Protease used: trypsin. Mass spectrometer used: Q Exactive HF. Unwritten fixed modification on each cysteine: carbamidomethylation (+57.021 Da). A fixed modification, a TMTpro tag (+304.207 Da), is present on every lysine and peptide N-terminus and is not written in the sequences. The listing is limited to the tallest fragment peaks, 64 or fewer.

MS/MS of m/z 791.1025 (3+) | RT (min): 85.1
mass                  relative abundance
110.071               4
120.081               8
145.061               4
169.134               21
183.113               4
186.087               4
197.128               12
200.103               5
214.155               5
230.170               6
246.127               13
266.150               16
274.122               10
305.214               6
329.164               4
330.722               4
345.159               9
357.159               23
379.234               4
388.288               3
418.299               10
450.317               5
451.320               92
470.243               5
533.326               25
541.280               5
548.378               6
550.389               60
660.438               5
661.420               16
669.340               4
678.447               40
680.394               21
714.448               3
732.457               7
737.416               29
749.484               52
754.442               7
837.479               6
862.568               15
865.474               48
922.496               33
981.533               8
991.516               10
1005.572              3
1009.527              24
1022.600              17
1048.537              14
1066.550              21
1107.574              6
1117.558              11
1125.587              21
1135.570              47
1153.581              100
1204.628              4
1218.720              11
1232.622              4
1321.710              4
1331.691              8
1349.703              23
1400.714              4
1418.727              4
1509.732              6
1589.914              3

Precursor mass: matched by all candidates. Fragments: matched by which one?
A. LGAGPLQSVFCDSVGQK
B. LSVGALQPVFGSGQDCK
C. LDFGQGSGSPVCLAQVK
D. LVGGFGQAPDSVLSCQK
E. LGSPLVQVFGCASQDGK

The answer is C.

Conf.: 99%
Marked peaks:
120.08: immonium F
145.06: int(GS)
169.13: int(PV-CO)
186.09: int(GQ)
197.13: int(PV)
200.10: int(AQ)
246.13: int(CL-CO)
274.12: int(CL)
305.21: tag ion
345.16: int(CLA)
357.16: int(PVC)
418.30: b1
451.32: y1
470.24: int(PVCL)
533.33: b2
541.28: int(PVCLA)
550.39: y2
660.44: y3-H2O
661.42: y3-NH3
669.34: int(PVCLAQ)
678.45: y3
680.39: b3
732.46: y4-NH3
737.42: b4
749.48: y4
837.48: a5
862.57: y5
865.47: b5
922.50: b6
981.53: a7
991.52: b7-H2O
1005.57: y6-NH3
1009.53: b7
1022.60: y6
1048.54: b8-H2O
1066.55: b8
1125.59: a9
1135.57: b9-H2O
1153.58: b9
1218.72: y8
1232.62: b10-H2O
1321.71: a11
1331.69: b11-H2O
1349.70: b11
1509.73: b12